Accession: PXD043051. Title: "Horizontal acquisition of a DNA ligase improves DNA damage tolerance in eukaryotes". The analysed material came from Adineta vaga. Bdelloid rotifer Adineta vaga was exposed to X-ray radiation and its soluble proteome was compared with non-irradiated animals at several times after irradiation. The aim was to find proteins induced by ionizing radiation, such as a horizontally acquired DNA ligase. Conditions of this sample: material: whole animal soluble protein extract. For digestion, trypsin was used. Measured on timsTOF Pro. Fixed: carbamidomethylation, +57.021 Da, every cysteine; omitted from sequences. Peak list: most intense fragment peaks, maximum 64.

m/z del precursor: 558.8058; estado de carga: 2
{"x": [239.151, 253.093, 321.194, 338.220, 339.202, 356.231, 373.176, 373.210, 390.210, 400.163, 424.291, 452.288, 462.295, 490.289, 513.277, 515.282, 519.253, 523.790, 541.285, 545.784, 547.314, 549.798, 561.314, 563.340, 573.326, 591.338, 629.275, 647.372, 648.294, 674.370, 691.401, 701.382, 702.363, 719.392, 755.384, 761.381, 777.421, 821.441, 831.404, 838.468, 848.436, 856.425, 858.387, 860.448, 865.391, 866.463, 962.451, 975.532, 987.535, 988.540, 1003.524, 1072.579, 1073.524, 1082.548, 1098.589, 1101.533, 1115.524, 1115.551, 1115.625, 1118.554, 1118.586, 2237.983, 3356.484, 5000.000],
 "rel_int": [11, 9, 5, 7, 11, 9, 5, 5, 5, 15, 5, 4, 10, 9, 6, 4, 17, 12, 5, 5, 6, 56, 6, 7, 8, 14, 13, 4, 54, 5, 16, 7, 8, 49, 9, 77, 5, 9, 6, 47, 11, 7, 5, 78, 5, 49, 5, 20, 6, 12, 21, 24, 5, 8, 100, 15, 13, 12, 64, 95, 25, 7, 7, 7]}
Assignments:
ion	m/z
y3 +SQR	390.210
y4 +E	519.253
y5 +E	648.294
y6 +I	761.381
y7 +V	860.448
y8 +K	988.540
b3 +QKV	356.231
b2-H2O	239.151
b3-H2O	338.220
b3-NH3	339.202
b4-NH3	452.288
parent-H2O++	549.798
Ranked matches:
- QKVIEESQR (99%)
Modifications: none; Elemental formula: C46H81N15O17; Theoretical neutral mass: 1115.5935 Da; Order taken from the database: S7-R9